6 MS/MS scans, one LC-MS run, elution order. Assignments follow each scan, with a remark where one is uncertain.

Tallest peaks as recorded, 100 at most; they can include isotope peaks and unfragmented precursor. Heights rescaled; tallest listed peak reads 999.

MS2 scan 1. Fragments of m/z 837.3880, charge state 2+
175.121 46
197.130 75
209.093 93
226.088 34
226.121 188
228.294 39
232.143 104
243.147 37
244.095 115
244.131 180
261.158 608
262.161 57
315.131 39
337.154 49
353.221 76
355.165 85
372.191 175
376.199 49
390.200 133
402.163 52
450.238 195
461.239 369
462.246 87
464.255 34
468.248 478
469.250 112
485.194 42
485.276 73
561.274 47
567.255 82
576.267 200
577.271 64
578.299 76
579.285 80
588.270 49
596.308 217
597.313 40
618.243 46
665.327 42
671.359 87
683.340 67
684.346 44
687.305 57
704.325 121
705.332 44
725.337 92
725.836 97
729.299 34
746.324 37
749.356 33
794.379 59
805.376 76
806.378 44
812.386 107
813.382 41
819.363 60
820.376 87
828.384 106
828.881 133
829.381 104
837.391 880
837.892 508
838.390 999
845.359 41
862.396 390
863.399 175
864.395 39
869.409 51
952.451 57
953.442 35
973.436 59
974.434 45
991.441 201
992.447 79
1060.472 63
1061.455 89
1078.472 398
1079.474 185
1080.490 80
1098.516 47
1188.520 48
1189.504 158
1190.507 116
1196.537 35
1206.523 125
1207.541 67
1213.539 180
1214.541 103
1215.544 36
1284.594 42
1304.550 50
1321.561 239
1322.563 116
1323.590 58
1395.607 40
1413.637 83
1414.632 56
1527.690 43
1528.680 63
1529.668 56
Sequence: [-18.0106]-EIKDQSEGTQDAENK - favoured
Precursor neutral mass: 1672.761 Da
Peak annotations: 261.158 [y_2], 390.200 [y_3], 461.239 [y_4], 576.267 [y_5], 704.325 [y_6], 805.376 [y_7], 862.396 [y_8], 991.441 [y_9], 1078.472 [y_10], 1206.523 [y_11], 1321.561 [y_12], 725.337 [y_13²⁺], 353.221 [b_3], 468.248 [b_4], 596.308 [b_5], 683.340 [b_6], 812.386 [b_7], 869.409 [b_8], 1098.516 [b_10], 1213.539 [b_11], 1413.637 [b_13], 243.147 [y_2-H2O], 244.131 [y_2-NH3], 372.191 [y_3-H2O], 687.305 [y_6-NH3], 973.436 [y_9-H2O], 1060.472 [y_10-H2O], 1061.455 [y_10-NH3], 1188.520 [y_11-H2O], 1189.504 [y_11-NH3], 450.238 [b_4-H2O], 578.299 [b_5-H2O], 579.285 [b_5-NH3], 665.327 [b_6-H2O], 794.379 [b_7-H2O], 952.451 [b_9-H2O], 1395.607 [b_13-H2O], 197.130 [a_2], 828.384 [parent-H2O²⁺], 828.881 [parent-NH3²⁺], 837.391 [parent²⁺], 244.095 [internal DQ], 315.131 [internal QDA], 402.163 [internal QSEG], 485.276 [internal IKDQ], 262.161 [y_2 13C], 462.246 [y_4 13C], 469.250 [b_4 13C], 577.271 [y_5 13C], 597.313 [b_5 13C], 684.346 [b_6 13C], 705.332 [y_6 13C], 725.836 [y_13²⁺ 13C], 806.378 [y_7 13C], 829.381 [parent-NH3²⁺ 13C], 837.892 [parent²⁺ 13C], 838.390 [parent²⁺ 13C2], 863.399 [y_8 13C], 864.395 [y_8 13C2], 974.434 [y_9-H2O 13C], 992.447 [y_9 13C], 1079.474 [y_10 13C], 1190.507 [y_11-NH3 13C], 1214.541 [b_11 13C], 1215.544 [b_11 13C2], 1322.563 [y_12 13C], 1414.632 [b_13 13C]

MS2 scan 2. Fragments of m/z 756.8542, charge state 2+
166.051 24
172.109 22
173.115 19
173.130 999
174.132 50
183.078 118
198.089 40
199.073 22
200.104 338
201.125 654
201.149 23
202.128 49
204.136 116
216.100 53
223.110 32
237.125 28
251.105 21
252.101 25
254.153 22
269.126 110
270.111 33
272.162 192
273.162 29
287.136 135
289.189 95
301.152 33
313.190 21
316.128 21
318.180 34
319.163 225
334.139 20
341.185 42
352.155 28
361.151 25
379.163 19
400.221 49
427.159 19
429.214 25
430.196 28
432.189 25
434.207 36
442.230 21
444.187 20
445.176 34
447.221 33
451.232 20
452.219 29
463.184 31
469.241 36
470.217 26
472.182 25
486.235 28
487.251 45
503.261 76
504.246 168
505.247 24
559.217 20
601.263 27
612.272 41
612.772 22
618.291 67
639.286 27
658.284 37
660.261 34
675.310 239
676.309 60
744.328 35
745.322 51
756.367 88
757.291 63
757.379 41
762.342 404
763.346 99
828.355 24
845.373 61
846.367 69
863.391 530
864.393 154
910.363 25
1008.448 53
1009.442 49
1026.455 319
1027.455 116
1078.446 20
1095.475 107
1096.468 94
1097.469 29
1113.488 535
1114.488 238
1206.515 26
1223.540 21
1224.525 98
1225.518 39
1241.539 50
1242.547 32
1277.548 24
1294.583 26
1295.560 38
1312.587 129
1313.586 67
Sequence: SIAQSYTSGNGQN[+0.9840]GK - probable
Elemental formula: C61H97N19O26; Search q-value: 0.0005; Precursor neutral mass: 1511.694 Da
Peak annotations: 204.136 [y_2], 319.163 [y_3], 447.221 [y_4], 504.246 [y_5], 618.291 [y_6], 675.310 [y_7], 762.342 [y_8], 863.391 [y_9], 1026.455 [y_10], 1113.488 [y_11], 1241.539 [y_12], 1312.587 [y_13], 201.125 [b_2], 272.162 [b_3], 400.221 [b_4], 487.251 [b_5], 301.152 [y_3-H2O], 429.214 [y_4-H2O], 430.196 [y_4-NH3], 601.263 [y_6-NH3], 658.284 [y_7-NH3], 744.328 [y_8-H2O], 745.322 [y_8-NH3], 845.373 [y_9-H2O], 846.367 [y_9-NH3], 1008.448 [y_10-H2O], 1095.475 [y_11-H2O], 1223.540 [y_12-H2O], 1224.525 [y_12-NH3], 612.272 [y_12-H2O²⁺], 1294.583 [y_13-H2O], 1295.560 [y_13-NH3], 254.153 [b_3-H2O], 469.241 [b_5-H2O], 173.130 [a_2], 172.109 [internal AQ-CO], 198.089 [internal QS-H2O], 200.104 [internal AQ], 216.100 [internal QS], 223.110 [internal SY-CO], 251.105 [internal SY], 269.126 [internal AQS-H2O], 287.136 [internal AQS], 313.190 [internal IAQ], 316.128 [internal SGNG], 352.155 [internal SYT], 361.151 [internal QSY-H2O], 379.163 [internal QSY], 174.132 [a_2 13C], 202.128 [b_2 13C], 505.247 [y_5 13C], 612.772 [y_12-H2O²⁺ 13C], 676.309 [y_7 13C], 763.346 [y_8 13C], 864.393 [y_9 13C], 1027.455 [y_10 13C], 1114.488 [y_11 13C], 1225.518 [y_12-NH3 13C], 1242.547 [y_12 13C], 1313.586 [y_13 13C]

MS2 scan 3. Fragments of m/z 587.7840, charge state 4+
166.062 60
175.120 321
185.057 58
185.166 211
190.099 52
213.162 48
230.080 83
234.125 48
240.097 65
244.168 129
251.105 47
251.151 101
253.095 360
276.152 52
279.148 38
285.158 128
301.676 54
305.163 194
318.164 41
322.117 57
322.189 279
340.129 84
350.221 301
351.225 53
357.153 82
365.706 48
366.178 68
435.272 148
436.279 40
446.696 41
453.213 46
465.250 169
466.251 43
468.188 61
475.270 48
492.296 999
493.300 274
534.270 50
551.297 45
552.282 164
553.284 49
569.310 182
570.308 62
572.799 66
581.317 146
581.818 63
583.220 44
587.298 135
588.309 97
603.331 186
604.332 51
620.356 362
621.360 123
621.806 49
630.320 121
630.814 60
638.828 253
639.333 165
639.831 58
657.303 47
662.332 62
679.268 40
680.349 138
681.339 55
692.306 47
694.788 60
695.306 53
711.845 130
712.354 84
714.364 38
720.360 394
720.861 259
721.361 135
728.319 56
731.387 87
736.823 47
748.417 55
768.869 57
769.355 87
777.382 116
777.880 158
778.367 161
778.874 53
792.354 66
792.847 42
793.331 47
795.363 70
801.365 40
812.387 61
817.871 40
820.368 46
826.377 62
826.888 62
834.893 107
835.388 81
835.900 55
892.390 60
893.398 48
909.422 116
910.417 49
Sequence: VIHDSQN[+0.9840]NYDREQQQGLFR - favoured / VIHDSQNN[+0.9840]YDREQQQGLFR - outside chance
Precursor neutral mass: 2347.107 Da
Peak annotations for the first candidate: 175.120 [y_1], 322.189 [y_2], 435.272 [y_3], 492.296 [y_4], 620.356 [y_5], 748.417 [y_6], 581.317 [y_9²⁺], 638.828 [y_10²⁺], 720.360 [y_11²⁺], 777.382 [y_12²⁺], 834.893 [y_13²⁺], 213.162 [b_2], 350.221 [b_3], 465.250 [b_4], 552.282 [b_5], 680.349 [b_6], 795.363 [b_7], 909.422 [b_8], 736.823 [b_12²⁺], 305.163 [y_2-NH3], 475.270 [y_4-NH3], 603.331 [y_5-NH3], 731.387 [y_6-NH3], 572.799 [y_9-NH3²⁺], 630.320 [y_10-NH3²⁺], 711.845 [y_11-NH3²⁺], 768.869 [y_12-NH3²⁺], 826.377 [y_13-NH3²⁺], 534.270 [b_5-H2O], 662.332 [b_6-H2O], 892.390 [b_8-NH3], 446.696 [b_8-NH3²⁺], 728.319 [b_12-NH3²⁺], 792.354 [b_13-NH3²⁺], 185.166 [a_2], 230.080 [internal N[+0.9840]N], 251.151 [internal IH], 253.095 [internal HD], 322.117 [internal HDS-H2O], 340.129 [internal HDS], 366.178 [internal IHD], 453.213 [internal IHDS], 468.188 [internal HDSQ], 351.225 [b_3 13C], 436.279 [y_3 13C], 466.251 [b_4 13C], 493.300 [y_4 13C], 553.284 [b_5 13C], 581.818 [y_9²⁺ 13C], 604.332 [y_5-NH3 13C], 621.360 [y_5 13C], 639.333 [y_10²⁺ 13C], 639.831 [y_10²⁺ 13C2], 720.861 [y_11²⁺ 13C], 721.361 [y_11²⁺ 13C2], 777.880 [y_12²⁺ 13C], 835.388 [y_13²⁺ 13C], 893.398 [b_8-NH3 13C], 910.417 [b_8 13C]

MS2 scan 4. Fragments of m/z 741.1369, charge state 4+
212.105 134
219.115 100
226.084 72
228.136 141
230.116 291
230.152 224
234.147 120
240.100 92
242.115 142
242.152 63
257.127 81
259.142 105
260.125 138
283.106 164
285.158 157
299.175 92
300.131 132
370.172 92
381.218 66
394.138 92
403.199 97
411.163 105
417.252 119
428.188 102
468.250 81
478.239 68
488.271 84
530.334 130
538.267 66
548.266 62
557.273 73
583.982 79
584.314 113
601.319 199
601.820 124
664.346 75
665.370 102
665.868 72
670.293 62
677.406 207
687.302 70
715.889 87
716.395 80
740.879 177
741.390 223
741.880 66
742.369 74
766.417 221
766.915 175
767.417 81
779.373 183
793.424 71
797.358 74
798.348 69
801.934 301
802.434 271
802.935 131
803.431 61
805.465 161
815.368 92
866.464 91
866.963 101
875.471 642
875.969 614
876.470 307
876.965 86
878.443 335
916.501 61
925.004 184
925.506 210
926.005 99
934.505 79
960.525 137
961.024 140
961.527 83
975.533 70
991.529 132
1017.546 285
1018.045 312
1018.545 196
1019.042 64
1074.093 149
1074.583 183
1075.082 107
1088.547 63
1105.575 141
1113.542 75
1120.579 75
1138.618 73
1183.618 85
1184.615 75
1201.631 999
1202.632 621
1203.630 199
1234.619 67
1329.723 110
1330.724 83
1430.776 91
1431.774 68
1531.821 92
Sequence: SATQGNQQINAVFATTKPEIH[+57.0215]SLSFSK - favoured
Precursor neutral mass: 2960.518 Da
Peak annotations: 234.147 [y_2], 381.218 [y_3], 468.250 [y_4], 975.533 [y_8], 488.271 [y_8²⁺], 1201.631 [y_10], 601.319 [y_10²⁺], 1329.723 [y_11], 665.370 [y_11²⁺], 1430.776 [y_12], 715.889 [y_12²⁺], 1531.821 [y_13], 766.417 [y_13²⁺], 801.934 [y_14²⁺], 875.471 [y_15²⁺], 583.982 [y_15³⁺], 925.004 [y_16²⁺], 960.525 [y_17²⁺], 1017.546 [y_18²⁺], 1074.093 [y_19²⁺], 260.125 [b_3], 815.368 [b_8], 1113.542 [b_11], 1183.618 [y_10-H2O], 793.424 [y_14-NH3²⁺], 866.464 [y_15-H2O²⁺], 916.501 [y_16-NH3²⁺], 242.115 [b_3-H2O], 370.172 [b_4-H2O], 670.293 [b_7-NH3], 797.358 [b_8-H2O], 798.348 [b_8-NH3], 212.105 [internal TQ-H2O], 219.115 [internal FA], 228.136 [internal IN], 230.116 [internal TQ], 230.152 [internal TK], 242.152 [internal QI], 257.127 [internal QQ], 285.158 [internal NAV], 299.175 [internal INA], 300.131 [internal QGN], 584.314 [y_15³⁺ 13C], 601.820 [y_10²⁺ 13C], 665.868 [y_11²⁺ 13C], 716.395 [y_12²⁺ 13C], 766.915 [y_13²⁺ 13C], 767.417 [y_13²⁺ 13C2], 802.434 [y_14²⁺ 13C], 802.935 [y_14²⁺ 13C2], 803.431 [y_14²⁺ 13C3], 866.963 [y_15-H2O²⁺ 13C], 875.969 [y_15²⁺ 13C], 876.470 [y_15²⁺ 13C2], 876.965 [y_15²⁺ 13C3], 925.506 [y_16²⁺ 13C], 926.005 [y_16²⁺ 13C2], 961.024 [y_17²⁺ 13C], 961.527 [y_17²⁺ 13C2], 1018.045 [y_18²⁺ 13C], 1018.545 [y_18²⁺ 13C2], 1019.042 [y_18²⁺ 13C3], 1184.615 [y_10-H2O 13C], 1202.632 [y_10 13C], 1203.630 [y_10 13C2], 1330.724 [y_11 13C], 1431.774 [y_12 13C]

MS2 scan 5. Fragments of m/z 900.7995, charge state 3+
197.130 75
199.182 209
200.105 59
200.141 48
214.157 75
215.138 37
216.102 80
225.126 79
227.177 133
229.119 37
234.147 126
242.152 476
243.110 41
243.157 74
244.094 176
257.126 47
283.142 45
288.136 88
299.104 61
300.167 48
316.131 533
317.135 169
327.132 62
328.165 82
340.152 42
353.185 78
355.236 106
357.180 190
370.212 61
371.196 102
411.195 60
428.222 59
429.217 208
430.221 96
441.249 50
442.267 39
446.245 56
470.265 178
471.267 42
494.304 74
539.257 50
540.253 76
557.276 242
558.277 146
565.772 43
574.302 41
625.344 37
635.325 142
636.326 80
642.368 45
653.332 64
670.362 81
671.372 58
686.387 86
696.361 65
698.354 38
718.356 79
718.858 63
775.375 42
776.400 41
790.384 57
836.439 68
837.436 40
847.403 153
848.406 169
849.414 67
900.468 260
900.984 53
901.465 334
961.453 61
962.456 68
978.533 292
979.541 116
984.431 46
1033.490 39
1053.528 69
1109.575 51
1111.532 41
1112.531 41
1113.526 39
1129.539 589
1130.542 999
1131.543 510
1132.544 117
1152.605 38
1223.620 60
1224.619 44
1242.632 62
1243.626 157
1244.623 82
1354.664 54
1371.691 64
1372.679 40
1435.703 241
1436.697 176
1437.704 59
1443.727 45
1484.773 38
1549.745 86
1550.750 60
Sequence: unassigned
Precursor neutral mass: 2699.377 Da

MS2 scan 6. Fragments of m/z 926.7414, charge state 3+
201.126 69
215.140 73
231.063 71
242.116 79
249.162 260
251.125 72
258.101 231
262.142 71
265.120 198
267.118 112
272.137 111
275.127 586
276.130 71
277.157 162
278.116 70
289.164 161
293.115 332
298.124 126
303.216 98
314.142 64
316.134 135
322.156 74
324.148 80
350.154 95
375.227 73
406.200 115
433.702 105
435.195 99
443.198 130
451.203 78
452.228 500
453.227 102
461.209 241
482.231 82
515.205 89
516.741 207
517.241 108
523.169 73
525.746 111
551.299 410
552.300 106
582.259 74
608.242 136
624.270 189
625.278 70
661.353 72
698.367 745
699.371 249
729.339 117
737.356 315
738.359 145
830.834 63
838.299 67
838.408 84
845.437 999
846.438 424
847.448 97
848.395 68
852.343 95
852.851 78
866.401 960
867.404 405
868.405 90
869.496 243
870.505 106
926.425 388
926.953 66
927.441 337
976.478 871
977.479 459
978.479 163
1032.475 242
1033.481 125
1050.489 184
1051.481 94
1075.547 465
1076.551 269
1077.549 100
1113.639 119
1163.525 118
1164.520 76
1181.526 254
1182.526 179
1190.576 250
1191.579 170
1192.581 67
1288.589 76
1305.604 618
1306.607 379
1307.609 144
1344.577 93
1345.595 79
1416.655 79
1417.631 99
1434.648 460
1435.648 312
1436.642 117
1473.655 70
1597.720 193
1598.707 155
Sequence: HHWYLEPSMYES[+27.9949]DVMFFVYNR - probable
Elemental formula: C130H172N30O35S2; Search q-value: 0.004; Precursor neutral mass: 2777.202 Da
Peak annotations: 289.164 [y_2], 452.228 [y_3], 551.299 [y_4], 698.367 [y_5], 845.437 [y_6], 976.478 [y_7], 1075.547 [y_8], 1190.576 [y_9], 1305.604 [y_10], 1434.648 [y_11], 1597.720 [y_12], 275.127 [b_2], 461.209 [b_3], 624.270 [b_4], 737.356 [b_5], 866.401 [b_6], 433.702 [b_6²⁺], 482.231 [b_7²⁺], 1050.489 [b_8], 525.746 [b_8²⁺], 1181.526 [b_9], 852.343 [b_13²⁺], 272.137 [y_2-NH3], 1417.631 [y_11-NH3], 443.198 [b_3-H2O], 848.395 [b_6-H2O], 1032.475 [b_8-H2O], 516.741 [b_8-H2O²⁺], 1163.525 [b_9-H2O], 582.259 [b_9-H2O²⁺], 838.408 [a_6], 231.063 [internal S[+27.9949]D], 249.162 [internal YL-CO], 265.120 [internal YE-CO], 277.157 [internal YL], 278.116 [internal YN], 293.115 [internal YE], 298.124 [internal PSM-H2O], 316.134 [internal PSM], 322.156 [internal WY-CO], 324.148 [internal HW], 350.154 [internal WY], 406.200 [internal YLE], 523.169 [internal YES[+27.9949]D], 608.242 [internal PSMYE], 276.130 [b_2 13C], 517.241 [b_8-H2O²⁺ 13C], 552.300 [y_4 13C], 625.278 [b_4 13C], 699.371 [y_5 13C], 738.359 [b_5 13C], 846.438 [y_6 13C], 847.448 [y_6 13C2], 852.851 [b_13²⁺ 13C], 867.404 [b_6 13C], 868.405 [b_6 13C2], 977.479 [y_7 13C], 978.479 [y_7 13C2], 1033.481 [b_8-H2O 13C], 1076.551 [y_8 13C], 1077.549 [y_8 13C2], 1164.520 [b_9-H2O 13C], 1182.526 [b_9 13C], 1191.579 [y_9 13C], 1192.581 [y_9 13C2], 1306.607 [y_10 13C], 1307.609 [y_10 13C2], 1435.648 [y_11 13C], 1436.642 [y_11 13C2]

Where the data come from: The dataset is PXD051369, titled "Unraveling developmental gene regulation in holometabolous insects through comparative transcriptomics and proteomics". The origin of the sample is Bombyx mori. Conditions of this sample: material: whole animal; time: egg, freshly laid (white); stage: egg. enzyme=trypsin. Data were collected with HCD fragmentation on Orbitrap Exploris 480.